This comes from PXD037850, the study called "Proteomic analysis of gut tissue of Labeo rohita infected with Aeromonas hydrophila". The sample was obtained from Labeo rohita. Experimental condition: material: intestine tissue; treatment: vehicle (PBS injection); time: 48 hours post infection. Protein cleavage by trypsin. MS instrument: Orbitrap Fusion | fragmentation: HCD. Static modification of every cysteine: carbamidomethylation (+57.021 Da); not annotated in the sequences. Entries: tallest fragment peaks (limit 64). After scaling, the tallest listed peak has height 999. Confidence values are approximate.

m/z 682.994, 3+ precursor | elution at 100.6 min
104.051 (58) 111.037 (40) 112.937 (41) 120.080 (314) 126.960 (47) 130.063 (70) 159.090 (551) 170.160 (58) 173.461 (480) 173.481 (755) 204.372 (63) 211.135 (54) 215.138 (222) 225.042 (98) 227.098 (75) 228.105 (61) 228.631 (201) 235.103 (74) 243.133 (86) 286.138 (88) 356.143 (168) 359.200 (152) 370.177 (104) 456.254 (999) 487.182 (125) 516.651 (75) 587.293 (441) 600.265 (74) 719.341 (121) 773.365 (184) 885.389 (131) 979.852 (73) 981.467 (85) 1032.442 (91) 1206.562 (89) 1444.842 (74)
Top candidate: ELPEEMLGLDFWMPPSR
ID confidence: highly likely
PTMs: none
Chemical formula: C93H139N21O27S2
Calculated monoisotopic mass: 2045.9591 Da
Bonds covered: 5 of 16
Source protein: Carboxypeptidase A1 (ROHU_007428, A0A498NWE3)
Protein positions: 41-57
Organism: Labeo rohita
Fragment matches:
359.200,y_3
456.254,y_4
228.631,y_4^2
587.293,y_5
773.365,y_6
243.133,b_2
215.138,a_2
286.138,int GLD
356.143,int PEE
487.182,int PEEM
600.265,int PEEML
104.051,imm. M
120.080,imm. F
159.090,imm. W